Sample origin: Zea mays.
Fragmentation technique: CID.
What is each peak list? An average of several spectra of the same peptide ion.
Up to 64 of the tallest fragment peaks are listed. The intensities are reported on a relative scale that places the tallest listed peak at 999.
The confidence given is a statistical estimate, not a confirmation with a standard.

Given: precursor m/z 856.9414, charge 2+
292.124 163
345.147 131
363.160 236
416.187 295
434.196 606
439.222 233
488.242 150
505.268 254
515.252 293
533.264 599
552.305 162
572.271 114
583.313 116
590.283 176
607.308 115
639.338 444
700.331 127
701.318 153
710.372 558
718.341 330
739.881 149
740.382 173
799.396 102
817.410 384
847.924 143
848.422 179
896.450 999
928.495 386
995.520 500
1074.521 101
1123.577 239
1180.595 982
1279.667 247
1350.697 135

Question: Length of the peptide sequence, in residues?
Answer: 16 residues in total.

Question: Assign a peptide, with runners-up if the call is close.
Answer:
#1 SFGAAVGQVWASLYTR [high, 99%]

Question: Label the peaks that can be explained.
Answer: 292.124 = b3 | 345.147 = b4-H2O | 363.160 = b4 | 416.187 = b5-H2O | 434.196 = b5 | 439.222 = y3 | 505.268 = a6 | 515.252 = b6-H2O | 533.264 = b6 | 552.305 = y4 | 572.271 = b7-H2O | 590.283 = b7 | 639.338 = y5 | 700.331 = b8-H2O | 701.318 = b8-NH3 | 710.372 = y6 | 718.341 = b8 | 739.881 = y14++ | 740.382 = y14++ isotope | 799.396 = b9-H2O | 817.410 = b9 | 847.924 = precursor-H2O++ | 848.422 = precursor-NH3++ | 896.450 = y7 | 995.520 = y8 | 1074.521 = b11 | 1123.577 = y9 | 1180.595 = y10 | 1279.667 = y11 | 1350.697 = y12

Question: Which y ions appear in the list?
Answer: y3, y4, y5, y6, y7, y8, y9, y10, y11, y12 and y14.

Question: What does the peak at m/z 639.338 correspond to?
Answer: m/z 639.338 is identified as y5, representing the last 5 residues (SLYTR), charge 1+.